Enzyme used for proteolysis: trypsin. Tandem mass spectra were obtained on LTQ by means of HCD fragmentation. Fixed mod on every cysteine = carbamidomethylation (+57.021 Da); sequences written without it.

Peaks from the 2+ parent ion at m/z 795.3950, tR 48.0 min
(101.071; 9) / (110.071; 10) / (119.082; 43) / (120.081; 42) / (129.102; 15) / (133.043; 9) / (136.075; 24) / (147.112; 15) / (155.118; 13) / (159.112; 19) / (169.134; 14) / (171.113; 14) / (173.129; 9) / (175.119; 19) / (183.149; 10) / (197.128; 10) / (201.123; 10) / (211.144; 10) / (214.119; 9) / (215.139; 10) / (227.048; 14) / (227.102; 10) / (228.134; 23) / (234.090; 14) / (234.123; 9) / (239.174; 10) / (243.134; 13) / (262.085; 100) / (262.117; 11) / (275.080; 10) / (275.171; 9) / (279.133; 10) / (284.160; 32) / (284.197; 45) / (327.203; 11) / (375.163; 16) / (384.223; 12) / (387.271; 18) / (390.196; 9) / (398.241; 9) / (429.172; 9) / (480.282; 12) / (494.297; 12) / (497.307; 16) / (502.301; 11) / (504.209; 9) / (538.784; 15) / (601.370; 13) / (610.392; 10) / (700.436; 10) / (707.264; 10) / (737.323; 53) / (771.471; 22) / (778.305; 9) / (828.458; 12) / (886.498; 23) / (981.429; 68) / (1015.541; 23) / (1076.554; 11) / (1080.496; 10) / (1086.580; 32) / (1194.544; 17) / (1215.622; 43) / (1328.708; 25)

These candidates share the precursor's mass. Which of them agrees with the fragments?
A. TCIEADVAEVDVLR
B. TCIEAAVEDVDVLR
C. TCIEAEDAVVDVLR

Which one? C, TCIEAEDAVVDVLR. Match counts for b and y ions: 11 for A, 11 for B and 13 for C.

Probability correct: 99%
Assigned peaks:
C(cam) immonium 133.043
y1 175.119
a2 234.090
b2 262.085
y3 387.271
y4 502.301
b4 504.209
y5 601.370
y6 700.436
y7 771.471
y8 886.498
y9 1015.541
y10 1086.580
y11 1215.622
y12 1328.708